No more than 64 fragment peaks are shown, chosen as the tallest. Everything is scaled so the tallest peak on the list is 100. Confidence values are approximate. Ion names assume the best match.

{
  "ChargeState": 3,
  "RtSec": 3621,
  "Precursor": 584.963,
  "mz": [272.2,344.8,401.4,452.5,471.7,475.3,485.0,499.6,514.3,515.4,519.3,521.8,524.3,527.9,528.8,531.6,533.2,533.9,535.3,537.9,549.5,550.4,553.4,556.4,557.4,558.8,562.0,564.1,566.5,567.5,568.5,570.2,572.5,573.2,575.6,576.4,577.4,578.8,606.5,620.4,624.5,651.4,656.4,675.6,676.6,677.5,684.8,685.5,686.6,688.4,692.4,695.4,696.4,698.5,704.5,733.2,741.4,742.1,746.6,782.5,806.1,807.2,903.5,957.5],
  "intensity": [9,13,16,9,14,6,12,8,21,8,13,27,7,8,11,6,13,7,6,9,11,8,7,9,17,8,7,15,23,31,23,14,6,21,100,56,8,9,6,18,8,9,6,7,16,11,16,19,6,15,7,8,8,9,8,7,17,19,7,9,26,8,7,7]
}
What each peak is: y3 +EPR 401.4; y4 +I 514.3; y5 +C[+71.0371] 688.4; y5^2+ 344.8; y8 +SGA 903.5; y8^2+ 452.5; y12^2+ 656.4; y13^2+ +G 684.8; y15^2+ +EI 806.1; y15^3+ 537.9; b12^2+ 533.2; b13^2+ +C[+71.0371] 620.4; y2 or b3 272.2; y4 iso1 515.4
Proposed peptides:
1) AAEIGGHTLSGAC[+71.0371]IEPR (moderate)
Measured neutral mass: 1751.867 Da

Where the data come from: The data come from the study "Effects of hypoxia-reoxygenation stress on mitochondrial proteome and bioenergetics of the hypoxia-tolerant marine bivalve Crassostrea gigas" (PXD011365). Taxonomy: Magallana gigas. The sample: material: gill mitochondria; extract: phosphoprotein-enriched mitochondrial proteins. Digestion protease: trypsin. Fragmentation was carried out by CID. The fragment scans are low resolution (about ±0.5 m/z).